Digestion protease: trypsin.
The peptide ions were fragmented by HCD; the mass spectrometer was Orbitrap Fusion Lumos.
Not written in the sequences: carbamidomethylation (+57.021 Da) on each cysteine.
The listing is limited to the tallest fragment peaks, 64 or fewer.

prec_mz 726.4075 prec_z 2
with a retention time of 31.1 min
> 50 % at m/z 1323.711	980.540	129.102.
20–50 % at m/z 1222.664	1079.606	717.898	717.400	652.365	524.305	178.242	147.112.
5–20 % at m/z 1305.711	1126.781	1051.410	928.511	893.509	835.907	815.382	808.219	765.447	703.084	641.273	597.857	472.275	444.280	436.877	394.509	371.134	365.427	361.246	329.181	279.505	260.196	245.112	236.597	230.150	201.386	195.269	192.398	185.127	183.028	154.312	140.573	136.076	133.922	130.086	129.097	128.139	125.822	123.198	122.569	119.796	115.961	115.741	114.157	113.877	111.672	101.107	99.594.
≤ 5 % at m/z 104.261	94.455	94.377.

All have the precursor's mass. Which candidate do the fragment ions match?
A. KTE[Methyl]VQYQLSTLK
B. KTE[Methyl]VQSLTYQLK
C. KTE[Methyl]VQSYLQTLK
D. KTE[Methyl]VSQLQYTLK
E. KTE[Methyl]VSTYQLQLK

D
Ion matches (b and y): 10 for A, 11 for B, 11 for C, 15 for D and 10 for E.

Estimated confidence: 90%
Interpreted peaks: 101.11 -> a1; 129.10 -> y1-H2O; 130.09 -> y1-NH3; 136.08 -> imm(Y); 147.11 -> y1; 230.15 -> b2; 245.11 -> int(TE[Methyl]); 260.20 -> y2; 329.18 -> int(SQL); 361.25 -> y3; 444.28 -> a4; 472.28 -> b4; 524.31 -> y4; 652.37 -> y5; 717.40 -> parent-H2O 2+; 717.90 -> parent-NH3 2+; 765.45 -> y6; 893.51 -> y7; 928.51 -> b8; 980.54 -> y8; 1079.61 -> y9; 1222.66 -> y10; 1305.71 -> b11; 1323.71 -> y11